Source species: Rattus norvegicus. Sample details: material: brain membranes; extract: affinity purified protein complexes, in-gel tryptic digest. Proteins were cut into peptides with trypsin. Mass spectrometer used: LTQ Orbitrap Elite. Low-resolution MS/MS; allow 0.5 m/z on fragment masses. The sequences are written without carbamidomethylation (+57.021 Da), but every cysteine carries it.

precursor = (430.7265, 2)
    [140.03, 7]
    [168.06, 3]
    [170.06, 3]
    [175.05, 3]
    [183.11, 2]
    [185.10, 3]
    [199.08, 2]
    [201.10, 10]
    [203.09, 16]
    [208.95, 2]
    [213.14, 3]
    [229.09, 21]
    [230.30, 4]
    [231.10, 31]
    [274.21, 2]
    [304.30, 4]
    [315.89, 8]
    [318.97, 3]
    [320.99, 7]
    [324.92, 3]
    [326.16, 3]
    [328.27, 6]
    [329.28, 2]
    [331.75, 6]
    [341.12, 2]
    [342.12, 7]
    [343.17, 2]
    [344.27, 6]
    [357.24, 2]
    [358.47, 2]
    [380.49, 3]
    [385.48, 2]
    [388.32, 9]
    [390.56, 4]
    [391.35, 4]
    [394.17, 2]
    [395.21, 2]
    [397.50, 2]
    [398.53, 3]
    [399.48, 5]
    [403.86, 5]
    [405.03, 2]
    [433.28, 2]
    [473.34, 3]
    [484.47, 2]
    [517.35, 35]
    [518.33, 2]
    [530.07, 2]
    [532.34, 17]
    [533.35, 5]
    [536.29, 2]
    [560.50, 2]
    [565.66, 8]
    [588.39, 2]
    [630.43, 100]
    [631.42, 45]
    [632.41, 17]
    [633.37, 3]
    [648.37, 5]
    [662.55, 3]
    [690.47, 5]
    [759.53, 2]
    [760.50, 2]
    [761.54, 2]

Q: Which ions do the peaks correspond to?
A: 274.21: y2, 388.32: y3, 517.35: y4, 630.43: y5, 231.10: b2, 344.27: b3, 473.34: b4, 213.14: b2-18, 326.16: b3-18, 203.09: a2, 518.33: y4 iso1, 631.42: y5 iso1

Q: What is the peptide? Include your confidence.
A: TEIENVR, 0.99

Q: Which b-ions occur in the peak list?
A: b2, b3 and b4.

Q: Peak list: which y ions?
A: y2, y3, y4 and y5.

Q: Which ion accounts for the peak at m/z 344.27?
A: m/z 344.27 represents b3, namely the first 3 residues (TEI), charge 1+.

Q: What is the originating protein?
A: Voltage-gated potassium channel KCNC1 (Kcnc1, P25122), residues 222 to 228.